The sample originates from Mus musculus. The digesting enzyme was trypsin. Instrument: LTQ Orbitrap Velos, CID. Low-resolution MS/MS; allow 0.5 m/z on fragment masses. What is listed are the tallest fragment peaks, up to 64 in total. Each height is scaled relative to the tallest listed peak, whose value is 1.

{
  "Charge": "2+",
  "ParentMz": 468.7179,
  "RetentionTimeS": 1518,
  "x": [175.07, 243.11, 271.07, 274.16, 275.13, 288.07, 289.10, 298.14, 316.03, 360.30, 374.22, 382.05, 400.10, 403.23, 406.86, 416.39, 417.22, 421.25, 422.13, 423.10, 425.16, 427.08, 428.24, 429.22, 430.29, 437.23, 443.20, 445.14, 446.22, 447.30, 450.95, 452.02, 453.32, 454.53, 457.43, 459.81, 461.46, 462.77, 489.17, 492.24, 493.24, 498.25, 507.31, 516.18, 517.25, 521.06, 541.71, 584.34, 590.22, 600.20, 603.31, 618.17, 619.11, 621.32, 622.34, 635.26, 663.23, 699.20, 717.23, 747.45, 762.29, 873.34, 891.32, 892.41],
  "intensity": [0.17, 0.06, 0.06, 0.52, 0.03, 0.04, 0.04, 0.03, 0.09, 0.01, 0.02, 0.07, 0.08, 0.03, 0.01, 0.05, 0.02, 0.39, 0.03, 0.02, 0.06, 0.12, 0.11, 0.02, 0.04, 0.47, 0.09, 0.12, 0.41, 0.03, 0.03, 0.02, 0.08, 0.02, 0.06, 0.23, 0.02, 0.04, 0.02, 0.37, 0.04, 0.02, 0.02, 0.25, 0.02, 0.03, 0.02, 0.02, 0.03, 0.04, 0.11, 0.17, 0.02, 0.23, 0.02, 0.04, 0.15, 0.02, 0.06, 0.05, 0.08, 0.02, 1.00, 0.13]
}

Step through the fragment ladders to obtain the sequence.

The precursor has m/z 468.7179 and charge 2+, which gives a neutral mass of 935.421 Da.

y ions, from the C-terminus, starting at water plus a proton (19.018):
y1 175.07: +156.05 = R
y2 274.16: +99.09 = V
y3 421.25: +147.09 = F
y4 492.24: +70.99 = A
y5 621.32: +129.08 = E
Last y ion to MH+: 315.11 = maybe C(+125.05) + S, or E + W; order not shown

The b-ion series, read from the N-terminus, with a start of 1.007 (one proton):
b2 316.03: +315.02 = maybe C(+125.05) + S, or E + W; order not shown
b3 445.14: +129.11 = E
b4 516.18: +71.04 = A
b5 663.23: +147.05 = F
b6 762.29: +99.06 = V
The gap from the last b ion to the whole peptide (MH+, less water) is 156.13, which corresponds to R

Sequence with mass gaps: <gap 315.02>EAFVR.

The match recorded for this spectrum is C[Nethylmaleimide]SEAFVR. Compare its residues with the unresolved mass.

315.02 Da is C[Nethylmaleimide]S, whose residues add up to 315.089.
The whole peptide comes to 935.417 Da, against 935.421 measured.

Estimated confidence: firm, 98%
Fragment assignments: y2 274.16 | y3 421.25 | y4 492.24 | b4 516.18 | y5 621.32 | p-18^2+ 459.81 | y1 175.07 | b5 663.23 | b3-18 427.08 | b3 445.14 | y5-18 603.31 | b2 316.03 | b6 762.29 | a5 635.26 | a2 288.07 | y4 13C 493.24 | b2-18 298.14 | y3 13C 422.13 | y3-18 403.23 | y5 13C 622.34 | b4 13C 517.25